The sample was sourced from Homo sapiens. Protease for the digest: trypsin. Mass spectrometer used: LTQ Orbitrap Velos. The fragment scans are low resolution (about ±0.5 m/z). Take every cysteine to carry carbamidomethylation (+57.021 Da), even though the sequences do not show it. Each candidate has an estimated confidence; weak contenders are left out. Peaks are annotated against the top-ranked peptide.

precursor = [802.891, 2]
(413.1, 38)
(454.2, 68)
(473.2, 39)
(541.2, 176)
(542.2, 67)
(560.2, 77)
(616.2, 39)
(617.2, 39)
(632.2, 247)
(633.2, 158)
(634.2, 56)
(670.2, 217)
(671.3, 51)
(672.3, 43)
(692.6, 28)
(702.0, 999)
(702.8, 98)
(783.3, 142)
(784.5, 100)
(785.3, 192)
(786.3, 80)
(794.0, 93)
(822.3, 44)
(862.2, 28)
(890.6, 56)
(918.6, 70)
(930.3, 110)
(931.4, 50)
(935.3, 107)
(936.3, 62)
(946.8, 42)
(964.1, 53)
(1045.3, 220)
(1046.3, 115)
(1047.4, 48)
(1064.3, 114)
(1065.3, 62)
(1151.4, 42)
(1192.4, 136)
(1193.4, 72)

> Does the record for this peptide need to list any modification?
Yes (a heavy SILAC label on R13).

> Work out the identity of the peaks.
454.2 → y3 +CLR[+6.0201]
541.2 → y4 +S
670.2 → y5 +E
783.3 → y6 +I
930.3 → y7 +F
1045.3 → y8 +D
1192.4 → y9 +F
702.0 → y11++ +PL
413.1 → b4
560.2 → b5 +F
822.3 → b7 +DF
935.3 → b8 +I
1064.3 → b9 +E
1151.4 → b10 +S
794.0 → parent-H2O++
671.3 → y5 isotope
931.4 → y7 isotope
936.3 → b8 isotope
1065.3 → b9 isotope
1193.4 → y9 isotope

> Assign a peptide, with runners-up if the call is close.
DSPLFDFIESCLR[+6.0201]
Probability: 0.99

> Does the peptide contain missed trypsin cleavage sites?
No missed sites.

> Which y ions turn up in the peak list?
y3, y4, y5, y6, y7, y8, y9 and y11.